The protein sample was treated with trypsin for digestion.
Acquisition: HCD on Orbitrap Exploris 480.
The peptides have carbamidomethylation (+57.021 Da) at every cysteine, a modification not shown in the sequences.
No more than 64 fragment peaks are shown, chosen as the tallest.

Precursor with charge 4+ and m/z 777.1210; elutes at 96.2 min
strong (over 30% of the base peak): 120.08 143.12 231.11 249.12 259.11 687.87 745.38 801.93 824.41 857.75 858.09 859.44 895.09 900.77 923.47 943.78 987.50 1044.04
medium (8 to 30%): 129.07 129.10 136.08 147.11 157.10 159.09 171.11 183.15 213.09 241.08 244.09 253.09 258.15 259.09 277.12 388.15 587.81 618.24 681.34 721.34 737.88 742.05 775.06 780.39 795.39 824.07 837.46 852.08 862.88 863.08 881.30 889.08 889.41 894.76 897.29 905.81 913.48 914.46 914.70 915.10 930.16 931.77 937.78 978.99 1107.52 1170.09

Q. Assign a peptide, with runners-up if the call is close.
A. EFEETMDHLQQDIDSLESERGALREK
Estimated probability: 0.90

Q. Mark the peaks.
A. {"immonium F": 120.08, "GA internal": 129.07, "y1-H2O": 129.10, "y1": 147.11, "EE-H2O internal": 241.08, "QD internal": 244.09, "a2": 249.12, "DH internal": 253.09, "y2-H2O": 258.15, "EE internal": 259.09, "b2-H2O": 259.11, "b2": 277.12, "b3-H2O": 388.15, "y10²⁺": 587.81, "b5-H2O": 618.24, "y12²⁺": 687.87, "y19³⁺": 742.05, "y13²⁺": 745.38, "y20³⁺": 780.39, "y14²⁺": 801.93, "y21³⁺": 824.07, "y21³⁺ isotope": 824.41, "y22³⁺": 857.75, "y22³⁺ isotope": 858.09, "y15²⁺": 859.44, "y23³⁺": 900.77, "y16-H2O²⁺": 914.46, "y16²⁺": 923.47, "y24³⁺": 943.78, "y17-NH3²⁺": 978.99, "y17²⁺": 987.50, "y18²⁺": 1044.04, "y20²⁺": 1170.09}

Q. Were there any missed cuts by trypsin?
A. The sequence shows 2: after R20 and R24.

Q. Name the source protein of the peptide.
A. Dynactin subunit 1 (LOC113492373, A0A7E5VBP3), residues 1032 to 1057.